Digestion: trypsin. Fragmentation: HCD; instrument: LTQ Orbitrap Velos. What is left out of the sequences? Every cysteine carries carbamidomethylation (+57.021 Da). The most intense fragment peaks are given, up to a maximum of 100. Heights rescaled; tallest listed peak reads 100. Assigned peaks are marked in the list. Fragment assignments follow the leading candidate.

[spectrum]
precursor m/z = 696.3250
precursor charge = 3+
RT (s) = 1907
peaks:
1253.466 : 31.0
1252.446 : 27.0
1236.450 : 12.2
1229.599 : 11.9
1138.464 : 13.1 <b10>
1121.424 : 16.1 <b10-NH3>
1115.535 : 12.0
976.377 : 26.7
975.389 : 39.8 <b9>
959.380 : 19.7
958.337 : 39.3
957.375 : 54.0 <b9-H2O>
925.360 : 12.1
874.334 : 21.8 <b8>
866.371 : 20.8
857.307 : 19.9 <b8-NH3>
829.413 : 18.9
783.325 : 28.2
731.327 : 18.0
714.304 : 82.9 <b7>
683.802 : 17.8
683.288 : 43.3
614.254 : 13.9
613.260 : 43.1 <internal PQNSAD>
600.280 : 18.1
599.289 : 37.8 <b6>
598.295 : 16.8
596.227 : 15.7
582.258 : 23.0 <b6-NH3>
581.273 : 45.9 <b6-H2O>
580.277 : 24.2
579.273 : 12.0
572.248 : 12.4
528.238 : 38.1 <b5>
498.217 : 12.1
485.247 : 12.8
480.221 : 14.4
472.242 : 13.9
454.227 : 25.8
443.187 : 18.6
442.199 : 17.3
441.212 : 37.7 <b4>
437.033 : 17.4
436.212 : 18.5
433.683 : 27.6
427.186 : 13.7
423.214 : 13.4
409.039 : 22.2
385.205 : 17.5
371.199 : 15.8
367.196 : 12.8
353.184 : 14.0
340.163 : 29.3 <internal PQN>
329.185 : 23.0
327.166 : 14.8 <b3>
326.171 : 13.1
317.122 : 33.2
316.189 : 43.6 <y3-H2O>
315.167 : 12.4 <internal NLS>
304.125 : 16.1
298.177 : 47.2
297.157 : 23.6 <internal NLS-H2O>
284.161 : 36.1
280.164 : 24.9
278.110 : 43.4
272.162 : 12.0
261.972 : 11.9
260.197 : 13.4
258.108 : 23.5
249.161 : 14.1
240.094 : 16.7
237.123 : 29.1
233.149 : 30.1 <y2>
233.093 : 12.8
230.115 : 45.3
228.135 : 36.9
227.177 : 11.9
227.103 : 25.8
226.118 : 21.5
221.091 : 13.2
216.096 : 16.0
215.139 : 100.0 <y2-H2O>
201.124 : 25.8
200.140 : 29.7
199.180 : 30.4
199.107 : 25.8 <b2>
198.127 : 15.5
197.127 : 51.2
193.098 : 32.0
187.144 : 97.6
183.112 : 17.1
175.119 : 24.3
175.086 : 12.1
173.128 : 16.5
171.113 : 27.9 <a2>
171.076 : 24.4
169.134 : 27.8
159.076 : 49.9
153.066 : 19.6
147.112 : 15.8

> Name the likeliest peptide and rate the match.
TPQNSADCTYNLSSTLTLT (confident, 99%)

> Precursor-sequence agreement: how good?
Calculation gives m/z 696.3248, hence an error of +0.3 ppm.

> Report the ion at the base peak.
That peak, m/z 215.139, is y2-H2O: the last 2 residues (LT), charge 1+ after loss of water.

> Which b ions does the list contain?
b2, b3, b4, b5, b6, b7, b8, b9 and b10.